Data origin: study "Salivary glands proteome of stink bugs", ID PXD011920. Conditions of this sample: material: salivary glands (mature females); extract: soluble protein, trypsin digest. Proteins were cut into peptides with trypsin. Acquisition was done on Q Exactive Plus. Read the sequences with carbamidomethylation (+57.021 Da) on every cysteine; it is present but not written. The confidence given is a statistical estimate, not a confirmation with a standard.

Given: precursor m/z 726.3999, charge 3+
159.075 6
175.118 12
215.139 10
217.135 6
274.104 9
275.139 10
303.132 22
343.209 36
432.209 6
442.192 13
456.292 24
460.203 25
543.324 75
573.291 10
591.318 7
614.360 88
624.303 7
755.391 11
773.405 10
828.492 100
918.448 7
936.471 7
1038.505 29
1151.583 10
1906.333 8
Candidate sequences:
1) TGDSVISLYLNSVTIASLPAR - 99%
Molecular formula: C96H161N25O32
Mass error: +1.8 ppm
Explained intensity: 82%
Bond coverage: 12 of 20
Measured neutral mass: 2176.178 Da
Peak annotations:
159.075 b2
175.118 y1
215.139 internal-TI
274.104 b3
343.209 y3
432.209 a5
442.192 b5-H2O
456.292 y4
460.203 b5
543.324 y5
573.291 b6
614.360 y6
755.391 b8-H2O
773.405 b8
828.492 y8
918.448 b9-H2O
936.471 b9